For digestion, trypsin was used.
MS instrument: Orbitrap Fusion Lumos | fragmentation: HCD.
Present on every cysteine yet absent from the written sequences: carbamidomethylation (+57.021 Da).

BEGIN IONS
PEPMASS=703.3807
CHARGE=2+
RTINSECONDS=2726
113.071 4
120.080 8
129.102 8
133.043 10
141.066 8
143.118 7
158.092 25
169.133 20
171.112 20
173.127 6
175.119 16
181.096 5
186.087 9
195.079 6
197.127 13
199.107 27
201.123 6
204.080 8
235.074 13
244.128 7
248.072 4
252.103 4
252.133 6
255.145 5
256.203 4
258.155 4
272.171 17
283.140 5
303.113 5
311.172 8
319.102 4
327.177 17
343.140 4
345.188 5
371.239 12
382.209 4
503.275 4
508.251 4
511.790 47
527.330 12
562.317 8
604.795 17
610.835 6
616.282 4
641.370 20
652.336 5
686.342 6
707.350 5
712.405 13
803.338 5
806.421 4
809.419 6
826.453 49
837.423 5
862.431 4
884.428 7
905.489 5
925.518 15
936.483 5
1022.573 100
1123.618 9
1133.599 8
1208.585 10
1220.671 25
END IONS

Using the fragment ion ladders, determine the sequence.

The 2+ precursor at m/z 703.3807 corresponds to a neutral mass of 1404.747 Da.

Stepping through the y ions from the C-terminus, beginning from water plus a proton (19.018):
y1 175.119: +156.101 = R
y2 272.171: +97.052 = P
y3 371.239: +99.068 = V
y 527.330: +156.091 = a gap (could be R, or G + V, in either order)
y 641.370: +114.040 = N
y 712.405: +71.035 = A
y 826.453: +114.048 = N
y 925.518: +99.065 = V
y 1022.573: +97.055 = P
y 1123.618: +101.045 = T
y 1220.671: +97.053 = P
From the final y ion to the full peptide (MH+): 185.08 = a gap (could be A + N, or G + Q, in either order)

b series, read from the N-terminus, beginning at a proton (1.007):
b2 186.087: +185.080 = a gap (could be A + N, or G + Q, in either order)
b3 283.140: +97.053 = P

Reading, N- to C-terminus: <185.080>PTPVNAN<156.091>VPR (unresolved stretches are given as masses).

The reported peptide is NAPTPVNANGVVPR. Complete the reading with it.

- NA: calculated 185.080, observed 185.080
- GV: calculated 156.090, observed 156.091
Calculated mass 1404.747 Da; observed 1404.747 Da.

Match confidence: 99%
Explained peaks: 158.092 (a2), 169.133 (internal-PV-CO), 171.112 (internal-PT-CO), 175.119 (y1), 181.096 (internal-PT-H2O), 186.087 (b2), 197.127 (internal-PV), 199.107 (internal-PT), 255.145 (a3), 272.171 (y2), 283.140 (b3), 311.172 (internal-PVN), 371.239 (y3), 382.209 (internal-PVNA), 503.275 (y10-NH3^2), 511.790 (y10^2), 527.330 (y5), 562.317 (y11^2), 610.835 (y12^2), 641.370 (y6), 712.405 (y7), 809.419 (y8-NH3), 826.453 (y8), 925.518 (y9), 1022.573 (y10), 1123.618 (y11), 1220.671 (y12)